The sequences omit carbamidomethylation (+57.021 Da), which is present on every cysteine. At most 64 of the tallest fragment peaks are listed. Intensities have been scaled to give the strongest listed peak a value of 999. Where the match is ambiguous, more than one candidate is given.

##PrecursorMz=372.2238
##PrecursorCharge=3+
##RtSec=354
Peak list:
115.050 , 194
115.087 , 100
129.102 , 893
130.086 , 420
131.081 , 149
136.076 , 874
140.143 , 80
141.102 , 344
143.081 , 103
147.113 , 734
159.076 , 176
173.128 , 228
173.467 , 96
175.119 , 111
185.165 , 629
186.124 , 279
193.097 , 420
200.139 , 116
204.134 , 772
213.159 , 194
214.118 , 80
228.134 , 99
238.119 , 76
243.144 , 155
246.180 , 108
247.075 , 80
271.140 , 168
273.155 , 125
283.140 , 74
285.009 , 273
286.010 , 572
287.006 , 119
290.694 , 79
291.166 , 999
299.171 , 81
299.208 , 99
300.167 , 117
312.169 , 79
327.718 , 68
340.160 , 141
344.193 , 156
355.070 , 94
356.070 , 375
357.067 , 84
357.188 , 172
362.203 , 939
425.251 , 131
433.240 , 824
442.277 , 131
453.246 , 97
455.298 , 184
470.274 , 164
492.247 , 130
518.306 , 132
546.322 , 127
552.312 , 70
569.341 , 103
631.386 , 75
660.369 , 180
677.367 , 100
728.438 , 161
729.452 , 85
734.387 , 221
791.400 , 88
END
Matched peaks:
- 291.17: y3
- 362.20: y4
- 129.10: y1-H2O
- 433.24: y5
- 204.13: y2
- 147.11: y1
- 185.17: a2
- 130.09: y1-NH3
- 186.12: y2-H2O
- 213.16: b2
- 455.30: b3
- 660.37: y7
- 159.08: internal AS
- 357.19: internal K[+114.0429]N
- 470.27: internal LK[+114.0429]N
- 344.19: y4-H2O
- 131.08: internal AS-CO
- 546.32: y6
- 273.16: y3-H2O
- 200.14: internal NI-CO
- 569.34: b4
- 143.08: internal AA
- 115.09: internal AA-CO
- 228.13: internal NI
- 299.17: internal NIA
- 552.31: b4-NH3
Rank 1: VLK[+114.0429]NIAASGK (99%)
Modifications: a diglycine remnant of ubiquitin on K3 | Mass error: -0.9 ppm | Explained intensity: 57% | Measured neutral mass: 1113.650 Da | Order not shown by the fragments: V1-L2

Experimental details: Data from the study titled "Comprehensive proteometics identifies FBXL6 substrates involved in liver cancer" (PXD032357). Taxon: Mus musculus. Tissue ground in liquid nitrogen, lysed in 8 M urea with protease inhibitors and sonicated; proteins digested and ubiquitinated peptides enriched for label-free quantitative ubiquitomics on an Orbitrap Fusion. Recorded for this sample: material: liver tissue; health: hepatocellular carcinoma. The protease used was trypsin. Setup: Orbitrap Fusion, HCD.